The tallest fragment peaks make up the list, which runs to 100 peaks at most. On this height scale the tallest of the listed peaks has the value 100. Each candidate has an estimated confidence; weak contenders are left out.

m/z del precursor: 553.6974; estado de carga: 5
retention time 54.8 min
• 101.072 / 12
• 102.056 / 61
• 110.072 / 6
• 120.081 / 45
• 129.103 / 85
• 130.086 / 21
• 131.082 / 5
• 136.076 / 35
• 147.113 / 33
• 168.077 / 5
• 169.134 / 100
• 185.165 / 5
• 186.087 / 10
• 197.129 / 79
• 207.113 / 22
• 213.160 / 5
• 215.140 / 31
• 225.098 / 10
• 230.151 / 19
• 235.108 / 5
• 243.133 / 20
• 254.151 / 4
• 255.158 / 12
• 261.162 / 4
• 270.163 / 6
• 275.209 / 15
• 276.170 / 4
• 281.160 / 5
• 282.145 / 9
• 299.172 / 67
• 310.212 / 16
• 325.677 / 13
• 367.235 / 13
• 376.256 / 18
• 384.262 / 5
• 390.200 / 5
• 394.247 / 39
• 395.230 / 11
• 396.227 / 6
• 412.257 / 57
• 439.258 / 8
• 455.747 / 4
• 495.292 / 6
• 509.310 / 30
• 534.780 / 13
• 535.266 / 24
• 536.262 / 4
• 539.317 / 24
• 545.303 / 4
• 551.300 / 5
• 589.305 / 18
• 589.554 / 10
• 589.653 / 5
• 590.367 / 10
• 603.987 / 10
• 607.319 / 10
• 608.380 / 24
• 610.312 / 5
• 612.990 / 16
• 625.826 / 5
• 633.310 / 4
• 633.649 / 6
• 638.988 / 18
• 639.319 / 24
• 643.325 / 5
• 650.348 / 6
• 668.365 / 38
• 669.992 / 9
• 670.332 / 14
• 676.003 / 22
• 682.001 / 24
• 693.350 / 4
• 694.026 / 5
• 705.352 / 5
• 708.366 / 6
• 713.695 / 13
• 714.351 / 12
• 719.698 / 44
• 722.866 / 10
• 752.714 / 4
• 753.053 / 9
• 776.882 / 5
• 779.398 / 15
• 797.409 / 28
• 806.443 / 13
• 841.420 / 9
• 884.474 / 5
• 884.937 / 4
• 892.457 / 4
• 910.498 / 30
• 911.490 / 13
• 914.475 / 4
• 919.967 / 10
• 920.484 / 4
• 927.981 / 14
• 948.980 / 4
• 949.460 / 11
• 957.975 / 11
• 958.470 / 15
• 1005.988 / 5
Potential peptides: unidentified
Observed mass: 2763.451 Da

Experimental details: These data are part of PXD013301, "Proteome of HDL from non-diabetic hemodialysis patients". Material from Homo sapiens was analysed. The study characterises the protein composition of HDL particles isolated from plasma of non-diabetic hemodialysis patients and compares it with HDL from healthy potential kidney donors. Label-free quantification identifies HDL proteins that are more or less abundant in hemodialysis patients. Recorded for this sample: material: HDL from plasma; clinical group: hemodialysis, non-diabetic. Digestion of the proteins employed trypsin. Mass spectrometer: Q Exactive.